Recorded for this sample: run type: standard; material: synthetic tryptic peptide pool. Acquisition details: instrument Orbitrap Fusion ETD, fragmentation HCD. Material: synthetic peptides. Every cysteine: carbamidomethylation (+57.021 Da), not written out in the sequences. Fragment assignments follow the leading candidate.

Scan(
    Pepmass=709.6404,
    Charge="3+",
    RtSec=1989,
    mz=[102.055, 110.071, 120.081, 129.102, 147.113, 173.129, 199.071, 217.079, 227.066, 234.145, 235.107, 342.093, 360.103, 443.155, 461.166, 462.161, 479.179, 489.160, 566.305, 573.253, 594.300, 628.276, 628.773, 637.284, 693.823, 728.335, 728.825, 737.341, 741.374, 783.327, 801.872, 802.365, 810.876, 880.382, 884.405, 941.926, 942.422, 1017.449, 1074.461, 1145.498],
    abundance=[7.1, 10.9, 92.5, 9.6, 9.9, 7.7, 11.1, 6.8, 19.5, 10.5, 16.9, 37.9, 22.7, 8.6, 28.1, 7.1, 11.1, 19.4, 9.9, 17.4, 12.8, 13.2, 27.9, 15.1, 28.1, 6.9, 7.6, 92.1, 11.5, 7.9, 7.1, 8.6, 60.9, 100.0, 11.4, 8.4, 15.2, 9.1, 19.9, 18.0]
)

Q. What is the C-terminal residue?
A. It is lysine (K).

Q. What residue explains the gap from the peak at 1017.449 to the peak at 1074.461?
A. Here the gap is 57.012, a match for glycine (G) with its residue mass of 57.021.

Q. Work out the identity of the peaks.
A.
y1	147.113
y2	234.145
y7	783.327
y8	880.382
y9	1017.449
y10	1074.461
y11	1145.498
y11++	573.253
y12++	637.284
y13++	693.823
y14++	737.341
y15++	810.876
y16++	884.405
y17++	941.926
b3	360.103
y1-H2O	129.102
y12-H2O++	628.276
y12-NH3++	628.773
y14-H2O++	728.335
y14-NH3++	728.825
y15-H2O++	801.872
y15-NH3++	802.365
b2-H2O	227.066
b3-H2O	342.093
b4-H2O	489.160
a1	102.055
a2	217.079
internal FS	235.107
imm H	110.071
imm F	120.081
y17++ M+1	942.422

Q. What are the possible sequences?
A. EDDFFSLQAGHPSSCNTSK (prob. 99%)

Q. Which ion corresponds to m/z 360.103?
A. You are looking at b3 at m/z 360.103, which corresponds to the first 3 residues (EDD), charge 1+.

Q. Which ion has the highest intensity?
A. Peak at m/z 880.382, assigned y8: the last 8 residues (PSSCNTSK), charge 1+.

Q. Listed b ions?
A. b3.